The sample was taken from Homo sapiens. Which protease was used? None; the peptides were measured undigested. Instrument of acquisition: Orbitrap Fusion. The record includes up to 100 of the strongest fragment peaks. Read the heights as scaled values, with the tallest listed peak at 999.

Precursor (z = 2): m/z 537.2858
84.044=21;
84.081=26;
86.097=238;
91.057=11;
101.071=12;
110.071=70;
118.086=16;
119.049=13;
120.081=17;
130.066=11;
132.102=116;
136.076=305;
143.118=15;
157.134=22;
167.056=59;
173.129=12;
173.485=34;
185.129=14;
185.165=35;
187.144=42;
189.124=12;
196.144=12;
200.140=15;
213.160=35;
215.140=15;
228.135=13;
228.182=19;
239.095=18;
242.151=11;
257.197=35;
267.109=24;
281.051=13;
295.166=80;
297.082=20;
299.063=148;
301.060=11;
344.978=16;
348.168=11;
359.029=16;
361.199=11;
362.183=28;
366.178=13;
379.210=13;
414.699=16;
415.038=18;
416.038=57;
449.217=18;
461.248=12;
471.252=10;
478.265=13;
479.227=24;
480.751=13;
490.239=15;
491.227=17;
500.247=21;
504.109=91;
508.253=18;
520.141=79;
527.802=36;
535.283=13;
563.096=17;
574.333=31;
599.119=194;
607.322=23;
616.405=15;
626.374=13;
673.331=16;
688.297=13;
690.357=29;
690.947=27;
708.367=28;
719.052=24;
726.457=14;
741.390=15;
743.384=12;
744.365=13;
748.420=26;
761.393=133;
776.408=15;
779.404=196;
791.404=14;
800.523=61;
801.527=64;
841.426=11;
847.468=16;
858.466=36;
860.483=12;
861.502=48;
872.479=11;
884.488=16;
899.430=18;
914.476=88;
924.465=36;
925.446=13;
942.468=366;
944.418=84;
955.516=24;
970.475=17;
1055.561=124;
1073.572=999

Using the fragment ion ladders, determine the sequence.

Converting the precursor at m/z 537.2858 (2+) to neutral mass gives 1072.557 Da.

The b-ion series, read from the N-terminus, with a start of 1.007 (one proton):
b2 242.151: +241.144 = a gap that could be L/I + Q
b3 379.210: +137.059 = H
b4 508.253: +129.043 = E
b5 607.322: +99.069 = V
b6 708.367: +101.045 = T
b7 779.404: +71.037 = A
b8 942.468: +163.064 = Y
Last b ion to whole peptide (MH+, less water): 113.09 = L/I

Partial sequence: [gap 241.144]HEVTAYL. L stands for leucine or isoleucine, which have the same mass.

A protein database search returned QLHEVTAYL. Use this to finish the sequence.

Gap 241.144 -> QL (241.143)
Peptide mass: 1072.555 Da (calculated).

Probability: 99%
Labelled peaks: {"parent": 1073.572, "b8": 942.468, "imm Y": 136.076, "imm L/I": 86.097, "b7": 779.404, "b7-H2O": 761.393, "y1": 132.102, "a8": 914.476, "y2": 295.166, "imm H": 110.071, "b8-H2O": 924.465, "b6-H2O": 690.357, "b6": 708.367, "b3-NH3": 362.183, "b5": 607.322, "imm E-H2O": 84.044, "b4": 508.253, "b4-NH3": 491.227, "b4-H2O": 490.239, "b3": 379.210, "b8-NH3": 925.446, "int HEV": 366.178, "a1": 101.071, "b2": 242.151, "b3-H2O": 361.199, "int HEV-H2O": 348.168}